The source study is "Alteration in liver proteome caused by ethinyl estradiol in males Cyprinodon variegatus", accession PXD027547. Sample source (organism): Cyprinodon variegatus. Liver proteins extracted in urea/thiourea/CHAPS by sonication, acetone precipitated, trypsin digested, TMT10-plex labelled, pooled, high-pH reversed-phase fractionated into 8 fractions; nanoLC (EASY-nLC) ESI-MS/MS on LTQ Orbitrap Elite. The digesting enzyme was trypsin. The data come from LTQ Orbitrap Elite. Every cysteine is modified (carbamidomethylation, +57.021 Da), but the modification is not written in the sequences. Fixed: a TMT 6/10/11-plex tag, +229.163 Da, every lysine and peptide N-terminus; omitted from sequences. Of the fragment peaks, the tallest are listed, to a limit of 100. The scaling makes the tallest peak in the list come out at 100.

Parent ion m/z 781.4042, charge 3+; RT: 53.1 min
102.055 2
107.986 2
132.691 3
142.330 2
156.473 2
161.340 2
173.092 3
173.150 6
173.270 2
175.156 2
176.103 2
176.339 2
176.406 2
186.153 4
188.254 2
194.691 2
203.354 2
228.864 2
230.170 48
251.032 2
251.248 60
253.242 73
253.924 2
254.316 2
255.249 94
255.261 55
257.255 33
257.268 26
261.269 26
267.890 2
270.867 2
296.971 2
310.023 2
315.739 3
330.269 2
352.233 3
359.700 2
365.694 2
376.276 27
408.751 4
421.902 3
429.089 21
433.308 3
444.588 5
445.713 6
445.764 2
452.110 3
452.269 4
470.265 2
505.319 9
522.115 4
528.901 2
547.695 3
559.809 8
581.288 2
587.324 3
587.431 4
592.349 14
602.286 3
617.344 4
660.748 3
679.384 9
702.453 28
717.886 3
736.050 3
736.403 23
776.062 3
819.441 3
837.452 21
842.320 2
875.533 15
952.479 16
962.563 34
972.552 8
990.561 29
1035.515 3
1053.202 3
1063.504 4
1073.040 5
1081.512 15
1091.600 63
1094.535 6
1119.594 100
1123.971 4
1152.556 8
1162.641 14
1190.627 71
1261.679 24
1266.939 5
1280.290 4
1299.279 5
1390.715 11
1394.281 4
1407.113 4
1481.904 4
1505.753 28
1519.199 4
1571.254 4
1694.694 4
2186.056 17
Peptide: KDNSSEAAEDTGSSEK, very high
Error: +2.3 ppm
Backbone bonds with an ion: 15 of 15
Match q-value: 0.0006
Protein's organism: Cyprinodon variegatus
Neutral mass: 2341.191 Da
Order taken from the database: none
What each peak is: b6 = 1119.59, b7 = 1190.63, intact tag = 230.17, a5 = 962.56, b5 = 990.56, b10 = 1505.75, b2 = 702.45, y1 = 376.28, b8 = 1261.68, y5 = 736.40, y6 = 837.45, y7 = 952.48, y8 = 1081.51, a7 = 1162.64, y3 = 592.35, b9 = 1390.72, y2 = 505.32, y4 = 679.38, b5-H2O = 972.55, y9 = 1152.56, y8-H2O = 1063.50, b4(2+) = 452.27, b1 = 587.43, b3(2+) = 408.75, y6-H2O = 819.44, y5-H2O(2+) = 359.70, imm. E = 102.06